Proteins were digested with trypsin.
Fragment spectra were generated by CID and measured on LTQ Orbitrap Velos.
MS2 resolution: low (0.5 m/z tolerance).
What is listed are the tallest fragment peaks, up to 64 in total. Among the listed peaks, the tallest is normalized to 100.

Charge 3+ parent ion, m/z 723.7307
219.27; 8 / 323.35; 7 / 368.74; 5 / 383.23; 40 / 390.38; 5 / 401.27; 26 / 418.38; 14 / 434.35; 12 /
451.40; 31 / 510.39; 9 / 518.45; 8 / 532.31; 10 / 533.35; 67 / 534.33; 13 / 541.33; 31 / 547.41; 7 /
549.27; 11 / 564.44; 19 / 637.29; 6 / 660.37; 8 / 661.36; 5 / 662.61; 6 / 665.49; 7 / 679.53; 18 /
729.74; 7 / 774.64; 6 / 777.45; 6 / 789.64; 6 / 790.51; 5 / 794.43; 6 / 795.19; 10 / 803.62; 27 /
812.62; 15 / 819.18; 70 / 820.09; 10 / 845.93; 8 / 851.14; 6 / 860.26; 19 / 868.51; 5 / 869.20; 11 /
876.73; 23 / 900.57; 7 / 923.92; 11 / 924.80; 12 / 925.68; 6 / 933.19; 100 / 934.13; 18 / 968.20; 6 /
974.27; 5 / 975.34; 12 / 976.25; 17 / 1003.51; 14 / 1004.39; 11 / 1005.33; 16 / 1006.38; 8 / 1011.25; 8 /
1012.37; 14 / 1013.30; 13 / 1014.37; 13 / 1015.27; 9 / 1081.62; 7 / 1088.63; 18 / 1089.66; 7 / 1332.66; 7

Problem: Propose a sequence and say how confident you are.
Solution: (+304.21)-LDGYRGDFETFIK(+304.21)
Match confidence: 99%

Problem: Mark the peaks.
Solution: y1+ = 451.40 | y2+ = 564.44 | y4+ = 812.62 | y6+ = 1088.63 | y11++ = 819.18 | y12++ = 876.73 | b1+ = 418.38 | b2+ = 533.35 | b7+ = 1081.62 | b7++ = 541.33 | b9++ = 679.53 | b11++ = 803.62 | b12++ = 860.26 | y1-NH3+ = 434.35 | y2-NH3+ = 547.41 | b7-H2O++ = 532.31 | b12-H2O++ = 851.14 | a1+ = 390.38 | b2+ 13C = 534.33 | y6+ 13C = 1089.66

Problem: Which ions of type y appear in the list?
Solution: y1, y2, y4, y6, y11 and y12.

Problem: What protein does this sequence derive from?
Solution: ATP-binding cassette sub-family F member 3 (Abcf3, Q66H39, Rattus norvegicus), residues 402 to 414.

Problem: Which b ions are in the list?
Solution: b1, b2, b7, b9, b11 and b12.

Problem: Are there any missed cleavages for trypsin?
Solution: Missed sites: 1, after R5.